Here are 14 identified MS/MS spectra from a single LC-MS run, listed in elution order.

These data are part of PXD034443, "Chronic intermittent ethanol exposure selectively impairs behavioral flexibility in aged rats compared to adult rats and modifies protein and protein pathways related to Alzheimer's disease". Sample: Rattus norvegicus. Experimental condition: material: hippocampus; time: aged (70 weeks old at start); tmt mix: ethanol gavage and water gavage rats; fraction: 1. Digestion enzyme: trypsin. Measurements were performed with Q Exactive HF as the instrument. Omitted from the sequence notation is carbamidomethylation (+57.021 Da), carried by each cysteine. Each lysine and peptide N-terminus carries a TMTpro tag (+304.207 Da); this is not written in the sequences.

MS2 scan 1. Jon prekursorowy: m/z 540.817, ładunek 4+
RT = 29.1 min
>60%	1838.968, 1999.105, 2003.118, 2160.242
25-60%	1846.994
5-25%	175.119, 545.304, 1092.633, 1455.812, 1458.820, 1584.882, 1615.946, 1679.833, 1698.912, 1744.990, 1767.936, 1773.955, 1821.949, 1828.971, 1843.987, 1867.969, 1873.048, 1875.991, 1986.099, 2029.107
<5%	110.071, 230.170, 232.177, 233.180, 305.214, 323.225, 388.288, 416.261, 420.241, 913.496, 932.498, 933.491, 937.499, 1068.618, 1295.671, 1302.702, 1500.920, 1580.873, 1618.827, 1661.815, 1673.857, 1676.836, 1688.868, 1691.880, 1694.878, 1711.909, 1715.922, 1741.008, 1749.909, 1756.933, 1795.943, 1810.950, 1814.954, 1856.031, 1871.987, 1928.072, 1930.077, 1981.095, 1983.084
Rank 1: DKTDKDEQIR
Certainty: 0.90
Assignments: y1 175.119, intact tag 305.214, y3 416.261, b1 420.241, y4 545.304, b4 1068.618, y6 1092.633, b5 1500.920, b6 1615.946, y9 1741.008, b7 1744.990, b8-NH3 1856.031, b8 1873.048, precursor 2160.242

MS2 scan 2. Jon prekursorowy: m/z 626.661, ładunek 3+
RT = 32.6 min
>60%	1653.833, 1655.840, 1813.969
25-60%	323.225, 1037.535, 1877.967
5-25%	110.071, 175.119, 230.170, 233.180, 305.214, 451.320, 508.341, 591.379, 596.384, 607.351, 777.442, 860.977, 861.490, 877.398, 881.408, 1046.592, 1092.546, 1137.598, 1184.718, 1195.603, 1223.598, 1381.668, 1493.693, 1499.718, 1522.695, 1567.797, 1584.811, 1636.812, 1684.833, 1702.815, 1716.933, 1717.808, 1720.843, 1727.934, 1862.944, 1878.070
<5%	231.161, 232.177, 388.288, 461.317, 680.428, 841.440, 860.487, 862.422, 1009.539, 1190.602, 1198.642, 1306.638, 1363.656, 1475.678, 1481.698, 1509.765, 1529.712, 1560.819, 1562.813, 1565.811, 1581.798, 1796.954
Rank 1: RYPGSGDGEM[Oxidation]GK
Certainty: 0.90
Assignments: b1^2 231.161, intact tag 305.214, y1 451.320, b1 461.317, y2 508.341, y3-CH4SO 591.379, a2 596.384, b2-NH3 607.351, y5-CH4SO 777.442, y5 841.440, a7 1009.539, b7 1037.535, y10-CH4SO 1190.602, a9 1195.603, b9 1223.598, b10-CH4SO 1306.638, b11-CH4SO 1363.656, precursor 1877.967

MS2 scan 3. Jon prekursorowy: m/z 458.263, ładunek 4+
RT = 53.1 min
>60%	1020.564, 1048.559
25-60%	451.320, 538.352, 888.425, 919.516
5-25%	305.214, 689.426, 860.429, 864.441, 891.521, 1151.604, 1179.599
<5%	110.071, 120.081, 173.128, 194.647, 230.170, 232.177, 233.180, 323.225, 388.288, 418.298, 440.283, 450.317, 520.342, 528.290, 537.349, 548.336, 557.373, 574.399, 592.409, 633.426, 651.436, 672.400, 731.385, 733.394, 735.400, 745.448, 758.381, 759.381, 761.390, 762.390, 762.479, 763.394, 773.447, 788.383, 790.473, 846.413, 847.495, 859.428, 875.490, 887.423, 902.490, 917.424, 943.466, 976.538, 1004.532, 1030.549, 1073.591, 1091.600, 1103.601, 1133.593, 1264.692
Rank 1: LRDTEEMLSK
Certainty: 0.99
Assignments: intact tag 305.214, b1 418.298, y1 451.320, y2-H2O 520.342, y2 538.352, b2-NH3 557.373, b2 574.399, y3-H2O 633.426, y3 651.436, b3-NH3 672.400, b3 689.426, a4 762.479, b4-NH3 773.447, b4 790.473, a5 891.521, b5-NH3 902.490, b5 919.516, a6 1020.564, b6-H2O 1030.549, b6 1048.559, a7 1151.604, b7 1179.599

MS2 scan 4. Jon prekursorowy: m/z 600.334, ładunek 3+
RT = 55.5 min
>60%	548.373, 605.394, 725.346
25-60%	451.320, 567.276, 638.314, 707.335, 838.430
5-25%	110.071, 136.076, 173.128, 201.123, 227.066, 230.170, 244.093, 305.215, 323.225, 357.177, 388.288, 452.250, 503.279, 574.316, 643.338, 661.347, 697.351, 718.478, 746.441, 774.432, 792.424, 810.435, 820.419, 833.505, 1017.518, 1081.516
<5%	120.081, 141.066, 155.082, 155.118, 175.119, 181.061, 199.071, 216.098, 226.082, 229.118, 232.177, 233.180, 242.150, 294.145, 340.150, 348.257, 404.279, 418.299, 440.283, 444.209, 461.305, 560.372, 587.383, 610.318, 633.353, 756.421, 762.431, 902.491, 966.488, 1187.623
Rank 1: M[Oxidation]DASIQDLGPK
Certainty: 0.99
Assignments: GP internal 155.082, SI-CO internal 173.128, SI internal 201.123, QD-CO internal 216.098, DL internal 229.118, IQ internal 242.150, QD internal 244.093, intact tag 305.215, IQD internal 357.177, SIQD internal 444.209, y1 451.320, b1 452.250, b2-CH4SO 503.279, y2 548.373, b2 567.276, b3-CH4SO 574.316, y3-H2O 587.383, y3 605.394, a3 610.318, b3 638.314, b4-CH4SO 661.347, a4 697.351, b4-H2O 707.335, y4 718.478, b4 725.346, b5-CH4SO 774.432, a5 810.435, b5-H2O 820.419, y5 833.505, b5 838.430, b6-CH4SO 902.491, b6 966.488, b7-CH4SO 1017.518, b7 1081.516, b9-CH4SO 1187.623

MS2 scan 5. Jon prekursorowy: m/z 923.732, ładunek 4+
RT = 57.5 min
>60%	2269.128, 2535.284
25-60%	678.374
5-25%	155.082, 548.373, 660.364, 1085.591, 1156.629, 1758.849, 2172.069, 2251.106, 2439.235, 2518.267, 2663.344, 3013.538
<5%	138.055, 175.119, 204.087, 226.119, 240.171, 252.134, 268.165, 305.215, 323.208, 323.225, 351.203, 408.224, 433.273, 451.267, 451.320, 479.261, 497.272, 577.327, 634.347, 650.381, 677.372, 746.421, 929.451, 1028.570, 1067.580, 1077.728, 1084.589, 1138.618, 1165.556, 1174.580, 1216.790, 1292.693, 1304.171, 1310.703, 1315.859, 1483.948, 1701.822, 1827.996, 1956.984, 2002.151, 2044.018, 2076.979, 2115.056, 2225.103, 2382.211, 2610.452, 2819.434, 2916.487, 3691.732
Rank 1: QSGTPPGVGAPGIPGASVVGGAGGREPSTTSGGGQLNR
Certainty: 0.90
Assignments: PG internal 155.082, y1 175.119, GAP internal 226.119, PPG internal 252.134, PGI internal 268.165, intact tag 305.215, PPGV internal 351.203, PPGVG internal 408.224, b1 433.273, PPGVGA internal 479.261, b3 577.327, a4 650.381, b4-H2O 660.364, b4 678.374, b8 1028.570, b9-H2O 1067.580, b9 1085.591, b10-H2O 1138.618, b10 1156.629, y12 1174.580, b12-H2O 1292.693, y29^2 1304.171, b12 1310.703, y18 1701.822, y19 1758.849, y21 1956.984, y22 2044.018, y23 2115.056, y24 2172.069, y25-H2O 2251.106, y25 2269.128, y26 2382.211, y27 2439.235, y28-H2O 2518.267

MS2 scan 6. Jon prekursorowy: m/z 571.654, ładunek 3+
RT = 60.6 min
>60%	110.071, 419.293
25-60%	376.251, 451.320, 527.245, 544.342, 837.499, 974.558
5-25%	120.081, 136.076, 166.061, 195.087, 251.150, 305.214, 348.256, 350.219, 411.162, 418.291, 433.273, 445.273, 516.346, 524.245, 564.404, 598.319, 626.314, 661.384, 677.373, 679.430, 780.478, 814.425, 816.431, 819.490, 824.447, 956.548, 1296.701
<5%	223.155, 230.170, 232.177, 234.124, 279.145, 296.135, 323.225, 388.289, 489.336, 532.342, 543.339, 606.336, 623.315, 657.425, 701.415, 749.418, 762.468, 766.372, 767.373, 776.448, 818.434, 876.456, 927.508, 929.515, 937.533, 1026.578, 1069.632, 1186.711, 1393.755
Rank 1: DVGYHGSEIK
Certainty: 0.95
Assignments: H immonium 110.071, Y immonium 136.076, intact tag 305.214, HGSE internal 411.162, y1 451.320, y2 564.404, y4-H2O 762.468, y4 780.478, y5-H2O 819.490, y5 837.499, b5 876.456, y6-H2O 956.548, y6 974.558

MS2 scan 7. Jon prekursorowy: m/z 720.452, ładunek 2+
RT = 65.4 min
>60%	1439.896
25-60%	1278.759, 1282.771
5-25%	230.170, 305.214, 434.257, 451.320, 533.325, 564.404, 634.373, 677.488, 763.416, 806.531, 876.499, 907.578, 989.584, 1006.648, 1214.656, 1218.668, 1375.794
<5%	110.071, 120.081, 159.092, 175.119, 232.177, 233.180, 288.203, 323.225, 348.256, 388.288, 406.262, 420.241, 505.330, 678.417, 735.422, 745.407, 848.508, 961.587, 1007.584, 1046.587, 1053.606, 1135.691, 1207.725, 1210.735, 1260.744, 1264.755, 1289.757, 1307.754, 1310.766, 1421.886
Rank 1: EVTELIK
Certainty: 0.99
Assignments: intact tag 305.214, a1 406.262, b1 434.257, y1 451.320, a2 505.330, b2 533.325, y2 564.404, b3 634.373, y3 677.488, a4 735.422, b4-H2O 745.407, b4 763.416, y4 806.531, a5 848.508, b5 876.499, y5 907.578, a6 961.587, b6 989.584, y6 1006.648, precursor 1439.896

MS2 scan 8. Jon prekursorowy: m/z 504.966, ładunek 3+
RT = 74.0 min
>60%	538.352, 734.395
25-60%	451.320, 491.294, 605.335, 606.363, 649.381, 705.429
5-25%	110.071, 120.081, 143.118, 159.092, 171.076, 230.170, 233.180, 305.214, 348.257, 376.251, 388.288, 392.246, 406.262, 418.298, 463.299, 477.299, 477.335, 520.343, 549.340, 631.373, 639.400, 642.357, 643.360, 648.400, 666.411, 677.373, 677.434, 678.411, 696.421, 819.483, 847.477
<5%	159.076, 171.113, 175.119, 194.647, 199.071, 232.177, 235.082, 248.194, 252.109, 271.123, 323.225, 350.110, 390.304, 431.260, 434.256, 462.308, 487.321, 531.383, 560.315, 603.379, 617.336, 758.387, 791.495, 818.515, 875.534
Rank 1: WWGLQSK
Certainty: 0.99
Assignments: GL-CO internal 143.118, W immonium 159.092, GL internal 171.113, intact tag 305.214, y1 451.320, a1 463.299, b1 491.294, y2-H2O 520.343, y2 538.352, y3-H2O 648.400, a2 649.381, y3 666.411, b2 677.373, b3 734.395, y5-NH3 819.483, b4 847.477
Probable second peptide in the scan: LMGVLGTSK (3+), giving b2 549.340, b3 606.363, y3 639.400, y4 696.421, b4 705.429, b5 818.515, b6 875.534

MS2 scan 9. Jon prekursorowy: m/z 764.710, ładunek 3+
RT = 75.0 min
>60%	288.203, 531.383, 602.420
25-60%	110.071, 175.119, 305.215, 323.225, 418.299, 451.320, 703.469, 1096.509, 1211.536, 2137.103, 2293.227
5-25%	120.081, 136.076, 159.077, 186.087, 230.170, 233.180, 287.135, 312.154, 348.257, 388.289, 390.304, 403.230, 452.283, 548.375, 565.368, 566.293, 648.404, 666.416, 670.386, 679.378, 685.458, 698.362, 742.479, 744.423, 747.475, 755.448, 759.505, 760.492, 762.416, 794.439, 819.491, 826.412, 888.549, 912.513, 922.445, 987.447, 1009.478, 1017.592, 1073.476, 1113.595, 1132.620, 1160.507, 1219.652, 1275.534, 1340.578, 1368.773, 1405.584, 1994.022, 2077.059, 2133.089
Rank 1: LLATGQEDSSCM[Oxidation]LYDIR
Certainty: 0.99
Assignments: Y immonium 136.076, TG internal 159.077, y1 175.119, GQ internal 186.087, TGQ internal 287.135, y2 288.203, intact tag 305.215, a1 390.304, y3 403.230, b1 418.299, b2 531.383, y4 566.293, b3 602.420, y5 679.378, b4-H2O 685.458, b4 703.469, b5-H2O 742.479, b5 760.492, y6-CH4SO 762.416, y6 826.412, b6 888.549, y7-CH4SO 922.445, y8-CH4SO 1009.478, b7 1017.592, y8 1073.476, y9-CH4SO 1096.509, b8 1132.620, y9 1160.507, y10-CH4SO 1211.536, b9 1219.652, y10 1275.534, y11-CH4SO 1340.578

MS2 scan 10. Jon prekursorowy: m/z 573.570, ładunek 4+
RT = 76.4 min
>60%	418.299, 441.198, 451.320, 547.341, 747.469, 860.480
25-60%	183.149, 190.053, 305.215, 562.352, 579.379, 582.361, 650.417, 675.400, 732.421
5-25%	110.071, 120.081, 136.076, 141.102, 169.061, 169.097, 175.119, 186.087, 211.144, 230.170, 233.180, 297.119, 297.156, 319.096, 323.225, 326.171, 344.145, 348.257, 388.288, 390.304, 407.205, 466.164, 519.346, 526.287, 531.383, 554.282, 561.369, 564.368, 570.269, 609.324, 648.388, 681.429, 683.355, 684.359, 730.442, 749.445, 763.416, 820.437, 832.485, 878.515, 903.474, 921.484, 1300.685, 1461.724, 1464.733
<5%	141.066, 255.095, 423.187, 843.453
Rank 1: LEQGQPIDDLMPAQK
Certainty: 0.99
Assignments: PA-CO internal 141.102, PA internal 169.097, PI-CO internal 183.149, QG internal 186.087, PI internal 211.144, PAQ internal 297.156, intact tag 305.215, PID internal 326.171, IDD internal 344.145, a1 390.304, b1 418.299, PIDD internal 441.198, y1 451.320, a2 519.346, b2 547.341, PIDDL internal 554.282, y2-H2O 561.369, y2-NH3 562.352, y2 579.379, y3 650.417, b3 675.400, y4-NH3 730.442, b4 732.421, y4 747.469, a5 832.485, b5-NH3 843.453, b5 860.480, y5 878.515
Probable second peptide in the scan: ITEDGTLLYTMR (3+), giving y1 175.119, y3 407.205, y4 570.269, b3 648.388, y5 683.355, b4 763.416, b5 820.437, b6 921.484

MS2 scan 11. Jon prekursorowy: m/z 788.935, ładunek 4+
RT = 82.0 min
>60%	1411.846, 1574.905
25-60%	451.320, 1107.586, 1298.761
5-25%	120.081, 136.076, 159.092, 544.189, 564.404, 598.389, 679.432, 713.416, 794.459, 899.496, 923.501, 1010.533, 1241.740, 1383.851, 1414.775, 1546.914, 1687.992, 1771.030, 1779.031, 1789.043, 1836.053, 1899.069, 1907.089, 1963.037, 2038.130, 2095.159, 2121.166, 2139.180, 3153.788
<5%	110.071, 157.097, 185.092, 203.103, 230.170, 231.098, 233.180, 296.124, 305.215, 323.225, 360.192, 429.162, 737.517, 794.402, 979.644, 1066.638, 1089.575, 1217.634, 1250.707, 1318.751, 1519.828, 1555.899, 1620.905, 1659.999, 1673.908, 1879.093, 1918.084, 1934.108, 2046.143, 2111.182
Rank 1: KLEFDGLYITEQPSEDDIK
Certainty: 0.99
Assignments: F immonium 120.081, Y immonium 136.076, PS-CO internal 157.097, PS internal 185.092, TE-CO internal 203.103, TE internal 231.098, intact tag 305.215, PSED internal 429.162, y1 451.320, PSEDD internal 544.189, y2 564.404, y3 679.432, b1 737.517, y4 794.459, y5 923.501, b3 979.644, y6 1010.533, y7-H2O 1089.575, y7 1107.586, y8-H2O 1217.634, b5 1241.740, b6 1298.761, a7 1383.851, b7 1411.846, a8 1546.914, b8 1574.905, a9 1659.999, b9 1687.992, b10-H2O 1771.030, b10 1789.043, b11 1918.084, b12 2046.143

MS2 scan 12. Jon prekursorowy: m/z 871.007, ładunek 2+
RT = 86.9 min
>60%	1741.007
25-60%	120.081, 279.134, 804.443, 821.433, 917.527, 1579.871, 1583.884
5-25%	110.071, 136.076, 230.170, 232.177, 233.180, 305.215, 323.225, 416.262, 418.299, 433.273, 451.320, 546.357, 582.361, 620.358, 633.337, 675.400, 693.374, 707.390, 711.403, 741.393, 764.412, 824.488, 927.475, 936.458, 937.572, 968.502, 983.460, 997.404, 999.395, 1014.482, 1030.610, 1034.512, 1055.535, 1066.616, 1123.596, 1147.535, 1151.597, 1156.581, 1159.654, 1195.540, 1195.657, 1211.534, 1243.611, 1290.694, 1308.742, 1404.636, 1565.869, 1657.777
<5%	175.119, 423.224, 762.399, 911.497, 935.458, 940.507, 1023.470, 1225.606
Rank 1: QLEEILEMK
Certainty: 0.99
Assignments: intact tag 305.215, b1 433.273, y1 451.320, b2 546.357, y2 582.361, b3 675.400, y3 711.403, b4 804.443, y4 824.488, b5 917.527, y5 937.572, b6 1030.610, y6 1066.616, b7 1159.654, y7 1195.657, b8 1290.694, y8 1308.742, precursor 1741.007

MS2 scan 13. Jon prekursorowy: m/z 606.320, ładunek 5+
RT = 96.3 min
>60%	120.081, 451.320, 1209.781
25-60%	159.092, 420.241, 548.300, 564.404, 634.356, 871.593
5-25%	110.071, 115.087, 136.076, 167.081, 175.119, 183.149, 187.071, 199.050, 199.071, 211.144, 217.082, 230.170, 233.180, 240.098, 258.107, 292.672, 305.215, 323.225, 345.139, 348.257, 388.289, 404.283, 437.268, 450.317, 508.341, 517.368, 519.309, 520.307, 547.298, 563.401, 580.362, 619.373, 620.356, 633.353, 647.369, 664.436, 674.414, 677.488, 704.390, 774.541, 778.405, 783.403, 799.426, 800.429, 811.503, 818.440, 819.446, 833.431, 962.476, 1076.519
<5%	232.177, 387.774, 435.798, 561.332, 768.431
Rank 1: DQVGEENWQQFSEQFPPLLK
Certainty: 0.99
Assignments: F immonium 120.081, W immonium 159.092, PL-CO internal 183.149, GE internal 187.071, SE-H2O internal 199.071, PL internal 211.144, SE internal 217.082, EQ-H2O internal 240.098, EQ internal 258.107, intact tag 305.215, SEQ internal 345.139, y4^2 387.774, b1 420.241, y1 451.320, a2 520.307, b2 548.300, y2 564.404, a3 619.373, b3 647.369, y3 677.488, b4 704.390, y4 774.541, b5 833.431, y5 871.593, b6 962.476, b7 1076.519

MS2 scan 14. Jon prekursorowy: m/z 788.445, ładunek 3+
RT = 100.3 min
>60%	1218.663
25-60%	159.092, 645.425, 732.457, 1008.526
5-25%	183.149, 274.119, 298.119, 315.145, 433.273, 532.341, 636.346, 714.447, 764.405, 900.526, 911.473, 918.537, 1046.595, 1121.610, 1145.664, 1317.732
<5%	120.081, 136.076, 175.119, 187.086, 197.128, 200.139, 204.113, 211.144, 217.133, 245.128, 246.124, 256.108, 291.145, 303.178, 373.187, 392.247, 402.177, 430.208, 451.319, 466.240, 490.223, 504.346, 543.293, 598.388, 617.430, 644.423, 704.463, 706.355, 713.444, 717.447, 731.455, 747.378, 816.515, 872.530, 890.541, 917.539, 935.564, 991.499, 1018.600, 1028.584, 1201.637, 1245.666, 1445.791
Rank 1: QVLSWQVPLPFQGLYQR
Certainty: 0.99
Assignments: F immonium 120.081, Y immonium 136.076, W immonium 159.092, y1 175.119, PL-CO internal 183.149, VP internal 197.128, PL internal 211.144, PF-CO internal 217.133, PF internal 245.128, SW-CO internal 246.124, SW-H2O internal 256.108, SW internal 274.119, y2 303.178, WQ internal 315.145, PFQ internal 373.187, SWQ internal 402.177, PFQG internal 430.208, b1 433.273, y3 466.240, a2 504.346, b2 532.341, PFQGL internal 543.293, a3 617.430, y5 636.346, b3 645.425, a4 704.463, PFQGLY internal 706.355, b4-H2O 714.447, b4 732.457, y6-NH3 747.378, y6 764.405, a5 890.541, b5-H2O 900.526, y7 911.473, b5 918.537, y8-NH3 991.499, y8 1008.526, a6 1018.600, b6-H2O 1028.584, b6 1046.595, y9 1121.610, b7 1145.664, y10-NH3 1201.637, y10 1218.663, y11 1317.732, y12 1445.791